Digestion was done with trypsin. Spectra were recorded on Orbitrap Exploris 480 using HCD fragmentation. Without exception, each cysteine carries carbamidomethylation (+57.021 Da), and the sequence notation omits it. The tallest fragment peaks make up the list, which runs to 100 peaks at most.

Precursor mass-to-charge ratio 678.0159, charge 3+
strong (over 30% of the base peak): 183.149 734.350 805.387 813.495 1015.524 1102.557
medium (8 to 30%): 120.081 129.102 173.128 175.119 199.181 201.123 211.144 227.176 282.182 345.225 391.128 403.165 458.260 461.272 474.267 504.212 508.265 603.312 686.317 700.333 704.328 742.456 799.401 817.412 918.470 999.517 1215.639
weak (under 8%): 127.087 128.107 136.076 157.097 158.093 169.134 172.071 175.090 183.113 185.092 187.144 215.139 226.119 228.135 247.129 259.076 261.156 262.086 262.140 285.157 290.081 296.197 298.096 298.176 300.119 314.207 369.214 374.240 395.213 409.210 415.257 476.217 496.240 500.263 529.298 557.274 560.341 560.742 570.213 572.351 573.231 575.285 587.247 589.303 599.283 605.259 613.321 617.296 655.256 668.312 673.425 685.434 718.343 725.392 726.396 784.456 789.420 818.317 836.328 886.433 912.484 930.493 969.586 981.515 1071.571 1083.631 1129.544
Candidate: VTITCEIISPIAMEEGLR (confidence 0.90)
Calculated monoisotopic mass: 2031.0380 Da
Mass error: -6.0 ppm
Intensity explained: 71%
Cleavages seen: 15 of 17
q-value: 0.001
Measured neutral mass: 2031.026 Da
Stretches of unproven order: V1-T2, G16-L17
Fragment matches: 157.097 int(SP-CO), 158.093 y1-NH3, 173.128 a2, 175.119 y1, 183.113 b2-H2O, 183.149 int(PI-CO), 185.092 int(SP), 187.144 int(TI-CO), 199.181 int(II-CO), 201.123 b2, 211.144 int(PI), 215.139 int(TI), 227.176 int(II), 262.086 int(TC), 282.182 int(PIA), 290.081 int(CE), 296.197 b3-H2O, 298.176 int(ISP), 314.207 b3, 345.225 y3, 369.214 int(SPIA), 391.128 int(TCE), 403.165 int(CEI), 415.257 b4, 474.267 y4, 476.217 int(TITC), 504.212 int(ITCE), 508.265 y9 2+, 557.274 b5-H2O, 575.285 b5, 603.312 y5, 686.317 b6-H2O, 704.328 b6, 734.350 y6, 789.420 a7, 799.401 b7-H2O, 805.387 y7, 817.412 b7, 912.484 b8-H2O, 918.470 y8, 930.493 b8, 999.517 b9-H2O, 1015.524 y9, 1102.557 y10, 1215.639 y11